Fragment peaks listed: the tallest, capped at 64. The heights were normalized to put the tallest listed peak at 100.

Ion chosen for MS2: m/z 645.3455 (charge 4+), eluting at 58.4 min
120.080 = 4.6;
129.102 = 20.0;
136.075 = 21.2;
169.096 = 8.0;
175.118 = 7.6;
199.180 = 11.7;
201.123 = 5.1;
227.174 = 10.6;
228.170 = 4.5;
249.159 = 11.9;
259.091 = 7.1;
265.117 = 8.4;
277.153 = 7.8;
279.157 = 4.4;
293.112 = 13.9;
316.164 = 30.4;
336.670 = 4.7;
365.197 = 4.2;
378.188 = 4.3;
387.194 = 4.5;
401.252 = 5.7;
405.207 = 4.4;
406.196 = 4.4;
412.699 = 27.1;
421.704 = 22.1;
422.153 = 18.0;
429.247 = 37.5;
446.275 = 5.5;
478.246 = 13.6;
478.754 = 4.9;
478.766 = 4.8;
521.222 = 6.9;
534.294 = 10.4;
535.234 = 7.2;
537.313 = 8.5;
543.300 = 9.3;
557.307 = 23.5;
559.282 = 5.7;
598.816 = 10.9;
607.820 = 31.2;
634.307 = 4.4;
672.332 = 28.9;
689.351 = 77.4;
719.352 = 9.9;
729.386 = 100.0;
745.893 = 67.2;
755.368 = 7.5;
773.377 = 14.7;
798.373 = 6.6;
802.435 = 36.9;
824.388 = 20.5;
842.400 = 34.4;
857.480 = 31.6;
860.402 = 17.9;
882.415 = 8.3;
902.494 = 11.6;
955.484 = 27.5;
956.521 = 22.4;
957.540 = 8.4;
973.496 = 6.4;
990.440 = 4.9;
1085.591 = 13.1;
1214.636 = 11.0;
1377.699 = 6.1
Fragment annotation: y(1) +R = 175.118; y(3) +TE = 405.207; y(6) +PNL = 729.386; y(6)^2+ = 365.197; y(7) +K = 857.480; y(7)^2+ = 429.247; y(9) +EV = 1085.591; y(9)^2+ = 543.300; y(10) +E = 1214.636; y(10)^2+ = 607.820; y(11) +Y = 1377.699; y(11)^2+ = 689.351; y(12)^2+ +L = 745.893; y(13)^2+ +I = 802.435; y(15)^2+ +SL = 902.494; b(5) = 559.282; y(3)-H2O = 387.194; y(9)-H2O^2+ = 534.294; y(10)-H2O^2+ = 598.816; int LI-CO = 199.180; int SL = 201.123; int LI = 227.174; int VK = 228.170; int LY-CO = 249.159; int EE = 259.091; int YE-CO = 265.117; int LY = 277.153; int YE = 293.112; int LYE = 406.196; int YEE = 422.153; int YEEV = 521.222; int LYEE = 535.234; immonium F = 120.080; immonium Y = 136.075
Best match: (ac)-AGFIQDTSLILYEEVKPNLTER
Match confidence: very likely, 90%
PTMs: acetylation on the N-terminus
Calculated mass: 2577.3326 Da
Backbone bonds with an ion: 11 of 21
Residues the ladder does not order: A1-Q5, D6-T7, S8-L9, E14-V15, P17-L19, T20-E21

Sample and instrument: The sample is from Homo sapiens. For digestion, trypsin was used. The method of fragmentation was HCD.